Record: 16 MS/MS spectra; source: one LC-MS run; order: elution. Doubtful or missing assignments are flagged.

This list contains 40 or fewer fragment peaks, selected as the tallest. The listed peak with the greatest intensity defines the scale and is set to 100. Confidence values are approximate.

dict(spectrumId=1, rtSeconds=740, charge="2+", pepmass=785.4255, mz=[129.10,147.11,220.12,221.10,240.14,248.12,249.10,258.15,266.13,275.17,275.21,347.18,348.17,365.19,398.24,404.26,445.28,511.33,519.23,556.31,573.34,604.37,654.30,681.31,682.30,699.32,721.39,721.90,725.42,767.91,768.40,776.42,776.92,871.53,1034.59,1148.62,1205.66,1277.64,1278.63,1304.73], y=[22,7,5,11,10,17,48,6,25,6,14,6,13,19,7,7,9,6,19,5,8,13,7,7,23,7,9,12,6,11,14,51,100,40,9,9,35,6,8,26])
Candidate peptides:
1. QHVGNYPGITVEKK (prob. 99%)
Fragment assignments: 147.11 y_1, 275.21 y_2, 404.26 y_3, 604.37 y_5, 871.53 y_8, 1034.59 y_9, 1205.66 y_11, 1304.73 y_12, 721.39 y_13^2+, 266.13 b_2, 365.19 b_3, 699.32 b_6, 129.10 y_1-18, 248.12 b_2-18, 249.10 b_2-17, 347.18 b_3-18, 348.17 b_3-17, 519.23 b_5-17, 681.31 b_6-18, 682.30 b_6-17, 1277.64 b_12-18, 1278.63 b_12-17, 776.42 prec-18^2+, 776.92 prec-17^2+, 240.14 int(EK-18), 258.15 int(EK), 721.90 y_13^2+ M+1

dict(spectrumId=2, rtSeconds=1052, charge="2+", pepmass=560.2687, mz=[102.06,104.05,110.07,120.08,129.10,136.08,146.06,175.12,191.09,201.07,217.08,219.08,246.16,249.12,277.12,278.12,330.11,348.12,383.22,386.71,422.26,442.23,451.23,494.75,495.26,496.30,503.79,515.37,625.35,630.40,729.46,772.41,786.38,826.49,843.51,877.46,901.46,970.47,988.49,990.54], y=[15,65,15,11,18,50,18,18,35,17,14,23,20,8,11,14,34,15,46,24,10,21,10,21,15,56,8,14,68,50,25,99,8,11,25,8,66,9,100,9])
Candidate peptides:
1. MSEFEIHAR (prob. 99%)
Fragment assignments: 175.12 y_1, 246.16 y_2, 383.22 y_3, 496.30 y_4, 625.35 y_5, 772.41 y_6, 386.71 y_6^2+, 901.46 y_7, 451.23 y_7^2+, 988.49 y_8, 494.75 y_8^2+, 219.08 b_2, 348.12 b_3, 442.23 y_7-18^2+, 201.07 b_2-18, 330.11 b_3-18, 191.09 a_2, 217.08 int(SE), 249.12 int(EF-28), 277.12 int(EF), 102.06 immonium E, 104.05 immonium M, 110.07 immonium H, 120.08 immonium F
Another precursor seems to contribute: GGYNVDVLRK (2+), giving 278.12 b_3, 515.37 y_4, 630.40 y_5, 729.46 y_6, 843.51 y_7

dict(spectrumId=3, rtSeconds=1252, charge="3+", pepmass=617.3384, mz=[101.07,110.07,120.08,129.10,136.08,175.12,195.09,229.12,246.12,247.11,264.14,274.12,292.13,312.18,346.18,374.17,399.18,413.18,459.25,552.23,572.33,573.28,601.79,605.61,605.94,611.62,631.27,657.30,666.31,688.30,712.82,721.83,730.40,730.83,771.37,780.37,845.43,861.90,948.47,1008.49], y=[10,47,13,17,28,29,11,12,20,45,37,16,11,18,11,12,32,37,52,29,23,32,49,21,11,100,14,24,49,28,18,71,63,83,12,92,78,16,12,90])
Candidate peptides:
1. KLIEATVFGAETKEDAK (prob. 60%)
2. anything else (prob. 40%)
Fragment assignments: 346.18 y_6^2+, 948.47 y_9, 129.10 y_1-18, 573.28 y_5-17, 120.08 immonium F
Another precursor seems to contribute: QYVEEGHYDGTIFHR (3+), giving 175.12 y_1, 292.13 b_2, 312.18 y_2, 459.25 y_3, 572.33 y_4, 730.40 y_6, 845.43 y_7, 1008.49 y_8

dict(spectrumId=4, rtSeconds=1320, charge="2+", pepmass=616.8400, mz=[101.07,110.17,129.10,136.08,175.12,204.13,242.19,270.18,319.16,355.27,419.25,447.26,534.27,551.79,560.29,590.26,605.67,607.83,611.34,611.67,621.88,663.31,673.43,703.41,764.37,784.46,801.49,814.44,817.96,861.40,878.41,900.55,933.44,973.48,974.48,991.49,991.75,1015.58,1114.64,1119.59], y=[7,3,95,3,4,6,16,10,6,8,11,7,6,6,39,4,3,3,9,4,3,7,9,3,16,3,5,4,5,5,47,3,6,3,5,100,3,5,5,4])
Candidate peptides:
1. IKLNTEDIMR (prob. 99%)
Fragment assignments: 175.12 y_1, 419.25 y_3, 534.27 y_4, 663.31 y_5, 764.37 y_6, 878.41 y_7, 991.49 y_8, 1119.59 y_9, 560.29 y_9^2+, 242.19 b_2, 355.27 b_3, 814.44 b_7, 973.48 y_8-18, 551.79 y_9-17^2+, 607.83 prec-18^2+
Another precursor seems to contribute: QSGTAYKVDVQLLKDGK (3+), giving 204.13 y_2, 319.16 y_3, 447.26 y_4, 673.43 y_6, 801.49 y_7, 900.55 y_8, 1015.58 y_9

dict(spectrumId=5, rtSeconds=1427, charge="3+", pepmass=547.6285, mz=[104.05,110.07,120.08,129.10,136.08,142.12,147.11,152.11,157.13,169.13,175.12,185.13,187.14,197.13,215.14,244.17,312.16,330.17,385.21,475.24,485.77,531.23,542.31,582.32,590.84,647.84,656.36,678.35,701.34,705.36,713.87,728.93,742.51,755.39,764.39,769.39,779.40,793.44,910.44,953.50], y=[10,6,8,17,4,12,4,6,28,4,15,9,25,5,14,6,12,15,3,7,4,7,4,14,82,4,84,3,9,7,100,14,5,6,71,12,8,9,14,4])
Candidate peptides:
1. LTDMPLLRPEHYR (prob. 99%)
Fragment assignments: 175.12 y_1, 475.24 y_3, 701.34 y_5, 485.77 y_7^2+, 542.31 y_8^2+, 590.84 y_9^2+, 656.36 y_10^2+, 713.87 y_11^2+, 764.39 y_12^2+, 215.14 b_2, 330.17 b_3, 953.50 y_7-17, 582.32 y_9-17^2+, 647.84 y_10-17^2+, 705.36 y_11-17^2+, 755.39 y_12-18^2+, 197.13 b_2-18, 312.16 b_3-18, 187.14 a_2, 104.05 immonium M, 110.07 immonium H, 136.08 immonium Y

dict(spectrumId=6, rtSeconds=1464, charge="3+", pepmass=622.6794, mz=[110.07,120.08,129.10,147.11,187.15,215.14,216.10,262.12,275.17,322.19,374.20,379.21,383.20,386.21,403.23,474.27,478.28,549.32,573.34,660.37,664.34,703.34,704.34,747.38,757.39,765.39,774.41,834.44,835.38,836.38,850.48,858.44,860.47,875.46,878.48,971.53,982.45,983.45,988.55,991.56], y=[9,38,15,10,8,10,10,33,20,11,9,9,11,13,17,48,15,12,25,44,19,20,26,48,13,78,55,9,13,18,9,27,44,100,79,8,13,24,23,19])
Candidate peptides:
1. IAHGVADTLITNSVAQGAK (prob. 99%)
Fragment assignments: 147.11 y_1, 275.17 y_3, 403.23 y_4, 474.27 y_5, 573.34 y_6, 660.37 y_7, 774.41 y_8, 875.46 y_9, 988.55 y_10, 322.19 b_3, 379.21 b_4, 478.28 b_5, 549.32 b_6, 664.34 b_7, 765.39 b_8, 383.20 b_8^2+, 878.48 b_9, 991.56 b_10, 860.47 b_18^2+, 129.10 y_1-18, 386.21 y_4-17, 757.39 y_8-17, 858.44 y_9-17, 971.53 y_10-17, 747.38 b_8-18, 374.20 b_8-18^2+, 850.48 a_9, 187.15 int(TL-28), 215.14 int(TL), 216.10 int(TN), 110.07 immonium H

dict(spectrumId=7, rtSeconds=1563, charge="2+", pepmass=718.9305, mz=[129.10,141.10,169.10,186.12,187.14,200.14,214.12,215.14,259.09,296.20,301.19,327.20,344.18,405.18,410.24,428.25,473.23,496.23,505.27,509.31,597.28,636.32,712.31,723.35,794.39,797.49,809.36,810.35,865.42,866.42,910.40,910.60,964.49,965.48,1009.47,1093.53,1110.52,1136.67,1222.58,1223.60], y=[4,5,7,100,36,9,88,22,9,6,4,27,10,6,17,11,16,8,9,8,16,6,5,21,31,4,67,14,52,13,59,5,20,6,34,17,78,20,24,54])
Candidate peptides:
1. AKTPEIEIVAPIR (prob. 90%)
Fragment assignments: 797.49 y_7, 1136.67 y_10, 200.14 b_2, 301.19 b_3
Another precursor seems to contribute: NVITVTPDTSMMK (2+), giving 214.12 b_2, 327.20 b_3, 428.25 b_4, 496.23 y_4, 597.28 y_5, 809.36 y_7, 910.40 y_8, 1009.47 y_9, 1110.52 y_10, 1223.60 y_11

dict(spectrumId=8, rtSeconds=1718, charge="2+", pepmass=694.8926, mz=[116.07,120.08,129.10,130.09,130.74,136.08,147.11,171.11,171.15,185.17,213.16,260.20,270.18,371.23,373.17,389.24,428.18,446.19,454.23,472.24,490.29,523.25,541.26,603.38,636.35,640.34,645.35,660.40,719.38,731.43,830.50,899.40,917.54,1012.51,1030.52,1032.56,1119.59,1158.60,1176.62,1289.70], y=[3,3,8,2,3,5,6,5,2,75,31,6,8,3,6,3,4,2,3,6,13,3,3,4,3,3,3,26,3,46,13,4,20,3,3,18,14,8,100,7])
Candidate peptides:
1. VLGSDSVAGLTEIK (prob. 99%)
Fragment assignments: 147.11 y_1, 260.20 y_2, 389.24 y_3, 490.29 y_4, 603.38 y_5, 660.40 y_6, 731.43 y_7, 830.50 y_8, 917.54 y_9, 1032.56 y_10, 1119.59 y_11, 1176.62 y_12, 1289.70 y_13, 645.35 y_13^2+, 213.16 b_2, 270.18 b_3, 472.24 b_5, 129.10 y_1-18, 130.09 y_1-17, 371.23 y_3-18, 1158.60 y_12-18, 636.35 y_13-18^2+, 454.23 b_5-18, 541.26 b_6-18, 640.34 b_7-18, 185.17 a_2, 171.11 int(LG), 373.17 int(LGSD)

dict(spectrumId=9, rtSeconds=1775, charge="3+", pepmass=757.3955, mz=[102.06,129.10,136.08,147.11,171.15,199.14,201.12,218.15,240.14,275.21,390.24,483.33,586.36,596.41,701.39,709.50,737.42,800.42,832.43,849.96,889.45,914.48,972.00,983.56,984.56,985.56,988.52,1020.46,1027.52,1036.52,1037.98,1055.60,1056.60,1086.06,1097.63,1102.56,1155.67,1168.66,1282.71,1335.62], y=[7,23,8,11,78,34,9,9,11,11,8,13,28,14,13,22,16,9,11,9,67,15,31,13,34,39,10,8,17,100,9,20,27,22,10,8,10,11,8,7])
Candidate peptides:
1. VVEDEVYRLDLSDYGIEKK (prob. 99%)
Fragment assignments: 147.11 y_1, 275.21 y_2, 737.42 y_6, 800.42 y_13^2+, 849.96 y_14^2+, 914.48 y_15^2+, 972.00 y_16^2+, 1036.52 y_17^2+, 1086.06 y_18^2+, 199.14 b_2, 129.10 y_1-18, 1027.52 y_17-18^2+, 171.15 a_2, 201.12 int(LS), 102.06 immonium E, 136.08 immonium Y
Another precursor seems to contribute: KAAVILISDGEANVGMDPVTAAK (3+), giving 218.15 y_2, 390.24 y_4, 483.33 b_5, 586.36 y_6, 596.41 b_6, 701.39 y_7, 709.50 b_7, 832.43 y_8, 889.45 y_9, 988.52 y_10, 1097.63 b_11, 1102.56 y_11, 1168.66 b_12, 1282.71 b_13

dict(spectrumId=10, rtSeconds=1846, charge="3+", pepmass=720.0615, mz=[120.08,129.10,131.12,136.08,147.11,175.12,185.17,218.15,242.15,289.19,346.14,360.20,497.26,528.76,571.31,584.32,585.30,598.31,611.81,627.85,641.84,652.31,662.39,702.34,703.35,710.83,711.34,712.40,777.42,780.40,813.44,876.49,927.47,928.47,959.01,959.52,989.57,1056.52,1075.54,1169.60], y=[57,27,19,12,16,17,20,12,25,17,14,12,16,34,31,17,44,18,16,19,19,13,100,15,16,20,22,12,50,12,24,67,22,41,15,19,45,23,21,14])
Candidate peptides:
1. LQSHGEKFEILVDPYLAAK (prob. 99%)
Fragment assignments: 147.11 y_1, 218.15 y_2, 289.19 y_3, 662.39 y_6, 777.42 y_7, 876.49 y_8, 989.57 y_9, 959.01 y_17^2+, 242.15 b_2, 652.31 b_6, 780.40 b_7, 927.47 b_8, 1056.52 b_9, 528.76 b_9^2+, 1169.60 b_10, 585.30 b_10^2+, 641.84 b_11^2+, 129.10 y_1-18, 120.08 immonium F, 136.08 immonium Y, 959.52 y_17^2+ M+1

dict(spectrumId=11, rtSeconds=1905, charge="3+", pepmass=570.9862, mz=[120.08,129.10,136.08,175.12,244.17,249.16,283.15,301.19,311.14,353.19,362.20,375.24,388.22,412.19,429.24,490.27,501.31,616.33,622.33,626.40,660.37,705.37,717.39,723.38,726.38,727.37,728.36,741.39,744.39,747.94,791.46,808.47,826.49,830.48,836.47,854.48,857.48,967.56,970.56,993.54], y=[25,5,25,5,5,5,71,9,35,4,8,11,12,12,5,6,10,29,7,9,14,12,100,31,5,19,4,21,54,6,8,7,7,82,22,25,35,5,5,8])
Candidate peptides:
1. ESGRPLTILQDLSGPK (prob. 99%)
Fragment assignments: 244.17 y_2, 301.19 y_3, 388.22 y_4, 501.31 y_5, 616.33 y_6, 744.39 y_7, 857.48 y_8, 429.24 y_8^2+, 970.56 y_9, 747.94 y_14^2+, 791.46 y_15^2+, 741.39 b_7, 854.48 b_8, 967.56 b_9, 129.10 y_1-18, 726.38 y_7-18, 727.37 y_7-17, 412.19 b_4-18, 622.33 b_6-18, 723.38 b_7-18, 362.20 b_7-18^2+, 836.47 b_8-18, 826.49 a_8
Another precursor seems to contribute: FYIGGIDSIR (2+), giving 175.12 y_1, 311.14 b_2, 375.24 y_3, 490.27 y_4, 660.37 y_6, 717.39 y_7, 830.48 y_8, 993.54 y_9

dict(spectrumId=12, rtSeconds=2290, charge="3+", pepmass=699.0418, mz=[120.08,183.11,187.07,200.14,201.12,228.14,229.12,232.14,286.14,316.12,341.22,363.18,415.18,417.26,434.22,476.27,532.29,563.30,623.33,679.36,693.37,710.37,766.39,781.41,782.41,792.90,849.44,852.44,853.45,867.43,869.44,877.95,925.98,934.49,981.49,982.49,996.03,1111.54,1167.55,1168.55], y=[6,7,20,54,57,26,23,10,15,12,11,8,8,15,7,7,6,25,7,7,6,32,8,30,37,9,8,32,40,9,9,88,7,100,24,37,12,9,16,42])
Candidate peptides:
1. NLLGLFRGDLETSFDKGGR (prob. 99%)
Fragment assignments: 232.14 y_2, 417.26 y_4, 532.29 y_5, 679.36 y_6, 766.39 y_7, 867.43 y_8, 434.22 y_8^2+, 792.90 y_14^2+, 849.44 y_15^2+, 877.95 y_16^2+, 934.49 y_17^2+, 623.33 y_17^3+, 228.14 b_2, 341.22 b_3, 782.41 b_14^2+, 925.98 y_17-17^2+, 200.14 a_2, 693.37 prec-17^3+, 120.08 immonium F
Another precursor seems to contribute: DLGEEAAFSLMGR (2+), giving 229.12 b_2, 286.14 b_3, 363.18 y_3, 415.18 b_4, 476.27 y_4, 563.30 y_5, 710.37 y_6, 781.41 y_7, 852.44 y_8, 981.49 y_9, 1167.55 y_11

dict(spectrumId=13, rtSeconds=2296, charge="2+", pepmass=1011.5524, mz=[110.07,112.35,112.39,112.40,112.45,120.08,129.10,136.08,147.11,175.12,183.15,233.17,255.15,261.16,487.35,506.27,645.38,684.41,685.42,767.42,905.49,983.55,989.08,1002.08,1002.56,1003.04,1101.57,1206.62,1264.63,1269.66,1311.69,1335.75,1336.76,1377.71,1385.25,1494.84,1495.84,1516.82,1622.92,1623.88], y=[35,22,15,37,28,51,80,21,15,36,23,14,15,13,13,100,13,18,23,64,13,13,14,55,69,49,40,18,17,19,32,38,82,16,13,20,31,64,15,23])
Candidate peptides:
1. IFLDRLYPVVNADFSPR (prob. 90%)
Fragment assignments: 175.12 y_1, 506.27 y_4, 1101.57 y_10, 1264.63 y_11, 767.42 y_13^2+, 261.16 b_2, 645.38 b_5, 1516.82 b_13, 255.15 y_2-17, 233.17 a_2, 1003.04 prec-17^2+, 120.08 immonium F, 136.08 immonium Y

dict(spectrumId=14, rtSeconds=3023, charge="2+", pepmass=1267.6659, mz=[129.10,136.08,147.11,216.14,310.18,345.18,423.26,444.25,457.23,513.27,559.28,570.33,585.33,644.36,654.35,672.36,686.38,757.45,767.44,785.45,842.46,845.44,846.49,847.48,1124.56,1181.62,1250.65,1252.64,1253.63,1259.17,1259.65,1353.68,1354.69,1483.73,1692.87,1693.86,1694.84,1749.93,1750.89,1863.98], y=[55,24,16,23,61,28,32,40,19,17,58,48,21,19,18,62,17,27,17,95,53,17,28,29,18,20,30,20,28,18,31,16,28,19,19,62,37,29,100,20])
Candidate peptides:
1. SKEVDLLGPLETGAYDYLFIYK (prob. 99%)
Fragment assignments: 147.11 y_1, 310.18 y_2, 423.26 y_3, 570.33 y_4, 846.49 y_6, 1124.56 y_8, 1252.64 y_10, 1353.68 y_11, 1692.87 y_14, 216.14 b_2, 345.18 b_3, 444.25 b_4, 559.28 b_5, 672.36 b_6, 785.45 b_7, 842.46 b_8, 1181.62 b_11, 129.10 y_1-18, 654.35 b_6-18, 767.44 b_7-18, 644.36 a_6, 757.45 a_7, 1259.17 prec-17^2+, 457.23 int(EVDL), 136.08 immonium Y, 1253.63 y_10 M+1

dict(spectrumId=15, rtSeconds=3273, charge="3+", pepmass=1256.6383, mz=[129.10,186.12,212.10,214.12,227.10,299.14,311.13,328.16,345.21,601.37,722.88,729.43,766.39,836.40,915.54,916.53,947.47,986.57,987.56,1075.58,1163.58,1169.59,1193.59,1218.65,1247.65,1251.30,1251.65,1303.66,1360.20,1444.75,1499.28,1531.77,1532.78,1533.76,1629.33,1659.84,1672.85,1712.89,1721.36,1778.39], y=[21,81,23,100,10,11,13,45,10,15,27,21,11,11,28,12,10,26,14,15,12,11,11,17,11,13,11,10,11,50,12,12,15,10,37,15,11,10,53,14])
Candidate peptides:
1. NVNPSPYMFLLEFDKDVVGASPETMASVQNNILK (prob. 90%)
Fragment assignments: 601.37 y_5, 729.43 y_6, 915.54 y_8, 986.57 y_9, 1218.65 y_11, 1444.75 y_13, 722.88 y_13^2+, 1531.77 y_14, 766.39 y_14^2+, 1659.84 y_16, 214.12 b_2, 328.16 b_3, 129.10 y_1-18, 311.13 b_3-17, 186.12 a_2, 212.10 int(NP), 227.10 int(PE), 299.14 int(NPS), 1532.78 y_14 M+1

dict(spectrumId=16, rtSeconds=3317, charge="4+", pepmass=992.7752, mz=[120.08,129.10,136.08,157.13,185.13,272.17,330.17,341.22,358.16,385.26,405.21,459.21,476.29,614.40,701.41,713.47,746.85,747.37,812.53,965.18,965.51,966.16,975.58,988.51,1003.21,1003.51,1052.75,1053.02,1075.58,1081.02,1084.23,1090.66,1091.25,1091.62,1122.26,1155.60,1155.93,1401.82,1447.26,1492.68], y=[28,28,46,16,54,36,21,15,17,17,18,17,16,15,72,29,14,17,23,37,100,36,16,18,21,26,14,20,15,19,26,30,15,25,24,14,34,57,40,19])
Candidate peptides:
1. LAVGYTLDEIPNDITRETMASFEPTIDYVVTKIPR (prob. 90%)
Fragment assignments: 272.17 y_2, 385.26 y_3, 614.40 y_5, 713.47 y_6, 812.53 y_7, 975.58 y_8, 1401.82 y_12, 701.41 y_12^2+, 1447.26 y_25^2+, 965.18 y_25^3+, 1084.23 y_28^3+, 1155.60 y_30^3+, 185.13 b_2, 341.22 b_4, 1075.58 b_10, 157.13 a_2, 988.51 prec-17^4+, 330.17 int(TLD), 358.16 int(LDE), 459.21 int(TLDE), 120.08 immonium F, 136.08 immonium Y, 965.51 y_25^3+ M+1, 1155.93 y_30^3+ M+1

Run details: The study covers Nitratidesulfovibrio vulgaris str. Hildenborough and Methanococcus maripaludis S2. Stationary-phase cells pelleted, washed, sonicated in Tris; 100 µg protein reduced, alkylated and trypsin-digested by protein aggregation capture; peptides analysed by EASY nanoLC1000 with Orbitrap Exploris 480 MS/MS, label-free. Sample details: material: whole cells; medium: CCMA medium, anaerobic, 37 °C; time: stationary phase. The peptides come from proteins digested with trypsin. Acquired on Orbitrap Exploris 480 with HCD.